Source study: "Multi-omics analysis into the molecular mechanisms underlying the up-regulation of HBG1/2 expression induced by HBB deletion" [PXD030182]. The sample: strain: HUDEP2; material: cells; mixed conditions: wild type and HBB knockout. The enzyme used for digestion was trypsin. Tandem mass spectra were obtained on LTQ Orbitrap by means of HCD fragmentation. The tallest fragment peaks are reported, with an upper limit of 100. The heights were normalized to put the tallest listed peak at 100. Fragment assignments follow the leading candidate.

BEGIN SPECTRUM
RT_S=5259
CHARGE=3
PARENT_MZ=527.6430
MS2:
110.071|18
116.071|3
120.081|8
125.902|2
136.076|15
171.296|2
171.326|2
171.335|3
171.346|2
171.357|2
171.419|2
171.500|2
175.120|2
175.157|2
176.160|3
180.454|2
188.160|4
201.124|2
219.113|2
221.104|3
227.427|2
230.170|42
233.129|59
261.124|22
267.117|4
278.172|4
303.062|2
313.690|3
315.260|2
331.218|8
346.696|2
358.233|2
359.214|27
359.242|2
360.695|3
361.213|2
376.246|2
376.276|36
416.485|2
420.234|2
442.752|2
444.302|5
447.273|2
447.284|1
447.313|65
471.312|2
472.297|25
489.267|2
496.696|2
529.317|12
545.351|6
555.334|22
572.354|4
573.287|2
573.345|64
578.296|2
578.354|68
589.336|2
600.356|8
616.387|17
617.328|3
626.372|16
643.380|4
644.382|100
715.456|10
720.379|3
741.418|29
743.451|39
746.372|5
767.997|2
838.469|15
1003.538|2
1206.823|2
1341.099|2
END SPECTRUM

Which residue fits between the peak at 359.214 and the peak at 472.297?
The step is 113.083; leucine or isoleucine (L/I) has residue mass 113.084 and matches it.

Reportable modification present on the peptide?
Yes, namely a TMT 6/10/11-plex tag on the N-terminus and a TMT 6/10/11-plex tag on K10.

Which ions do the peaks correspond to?
y1+ 376.28
y2+ 447.31
y3+ 578.35
y4+ 741.42
y5+ 838.47
b1+ 359.21
b2+ 472.30
b3+ 573.35
b4+ 644.38
b5+ 743.45
b3-H2O+ 555.33
b4-H2O+ 626.37
a1+ 331.22
a2+ 444.30
a3+ 545.35
a4+ 616.39
a5+ 715.46
int. PY-CO 233.13
int. PY 261.12
imm. Y 136.08
intact tag 230.17

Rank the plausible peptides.
[+229.1629]-ELTAVPYMAK[+229.1629]
Reliability: secure